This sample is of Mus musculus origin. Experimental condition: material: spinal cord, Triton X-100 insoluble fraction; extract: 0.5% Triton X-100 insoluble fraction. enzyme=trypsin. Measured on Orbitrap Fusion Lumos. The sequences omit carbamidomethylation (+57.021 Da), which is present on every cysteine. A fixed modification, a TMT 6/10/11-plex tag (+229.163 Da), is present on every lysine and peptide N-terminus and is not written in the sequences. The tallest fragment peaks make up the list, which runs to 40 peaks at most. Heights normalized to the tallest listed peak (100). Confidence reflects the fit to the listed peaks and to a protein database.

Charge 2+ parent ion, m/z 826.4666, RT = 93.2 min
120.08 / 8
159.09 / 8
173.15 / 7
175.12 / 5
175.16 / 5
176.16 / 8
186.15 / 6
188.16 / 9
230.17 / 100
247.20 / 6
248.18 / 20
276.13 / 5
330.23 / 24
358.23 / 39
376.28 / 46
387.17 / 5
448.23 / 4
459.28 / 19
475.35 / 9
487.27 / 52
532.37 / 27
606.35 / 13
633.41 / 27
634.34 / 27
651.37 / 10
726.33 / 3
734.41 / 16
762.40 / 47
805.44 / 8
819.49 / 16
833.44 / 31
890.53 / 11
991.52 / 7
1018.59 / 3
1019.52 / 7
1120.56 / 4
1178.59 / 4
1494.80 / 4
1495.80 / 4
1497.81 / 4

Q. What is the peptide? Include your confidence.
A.
* QEFQAWTGVK: 99%

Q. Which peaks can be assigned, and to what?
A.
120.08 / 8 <imm F>
159.09 / 8 <imm W>
173.15 / 7 <unknown>
175.12 / 5 <unknown>
175.16 / 5 <unknown>
176.16 / 8 <unknown>
186.15 / 6 <unknown>
188.16 / 9 <unknown>
230.17 / 100 <whole tag>
247.20 / 6 <unknown>
248.18 / 20 <unknown>
276.13 / 5 <int FQ>
330.23 / 24 <a1>
358.23 / 39 <b1>
376.28 / 46 <y1>
387.17 / 5 <unknown>
448.23 / 4 <unknown>
459.28 / 19 <a2>
475.35 / 9 <y2>
487.27 / 52 <b2>
532.37 / 27 <y3>
606.35 / 13 <a3>
633.41 / 27 <y4>
634.34 / 27 <b3>
651.37 / 10 <unknown>
726.33 / 3 <unknown>
734.41 / 16 <a4>
762.40 / 47 <b4>
805.44 / 8 <a5>
819.49 / 16 <y5>
833.44 / 31 <b5>
890.53 / 11 <y6>
991.52 / 7 <a6>
1018.59 / 3 <y7>
1019.52 / 7 <b6>
1120.56 / 4 <b7>
1178.59 / 4 <unknown>
1494.80 / 4 <unknown>
1495.80 / 4 <unknown>
1497.81 / 4 <unknown>

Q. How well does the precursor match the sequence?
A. The calculated m/z is 826.4640, so the error is +3.1 ppm.

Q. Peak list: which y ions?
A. y1, y2, y3, y4, y5, y6 and y7.

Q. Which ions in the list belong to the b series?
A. b1, b2, b3, b4, b5, b6 and b7.